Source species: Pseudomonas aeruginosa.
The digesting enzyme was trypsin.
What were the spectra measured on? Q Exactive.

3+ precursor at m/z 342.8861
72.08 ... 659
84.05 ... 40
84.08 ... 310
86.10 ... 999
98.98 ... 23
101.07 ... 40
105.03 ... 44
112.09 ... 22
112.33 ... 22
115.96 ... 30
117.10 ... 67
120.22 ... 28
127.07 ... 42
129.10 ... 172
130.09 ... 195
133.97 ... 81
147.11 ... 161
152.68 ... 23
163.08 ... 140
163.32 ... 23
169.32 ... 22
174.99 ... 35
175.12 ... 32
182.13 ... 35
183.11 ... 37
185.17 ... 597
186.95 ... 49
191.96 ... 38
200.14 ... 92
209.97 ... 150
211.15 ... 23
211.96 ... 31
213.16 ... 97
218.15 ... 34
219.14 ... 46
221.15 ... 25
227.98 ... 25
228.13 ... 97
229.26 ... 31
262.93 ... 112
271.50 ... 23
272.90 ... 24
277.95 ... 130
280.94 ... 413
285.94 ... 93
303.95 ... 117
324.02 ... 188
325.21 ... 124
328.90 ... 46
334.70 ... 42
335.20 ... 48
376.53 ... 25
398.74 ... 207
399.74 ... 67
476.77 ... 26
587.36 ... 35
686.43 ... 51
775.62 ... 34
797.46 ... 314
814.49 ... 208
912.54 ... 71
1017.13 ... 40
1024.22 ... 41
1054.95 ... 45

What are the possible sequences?
LVQVNRVAK - confident

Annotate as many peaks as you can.
147.11 (y1); 218.15 (y2); 587.36 (y5); 686.43 (y6); 814.49 (y7); 213.16 (b2); 129.10 (y1-H2O); 130.09 (y1-NH3); 200.14 (y2-H2O); 797.46 (y7-NH3); 185.17 (a2); 228.13 (int VQ); 72.08 (imm(V)); 84.05 (imm(Q-NH3)); 84.08 (imm(K-NH3)); 86.10 (imm(L/I)); 101.07 (imm(Q)); 112.09 (imm(R-NH3))

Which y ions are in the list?
y1, y2, y5, y6 and y7.

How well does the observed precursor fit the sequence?
The error is +1.9 ppm relative to the theoretical m/z of 342.8855.

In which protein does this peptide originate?
Small ribosomal subunit protein uS5 (rpsE, Q9HWF2), residues 16 to 24.

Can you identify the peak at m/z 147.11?
For m/z 147.11, the assignment is y1: the last residue (K), charge 1+.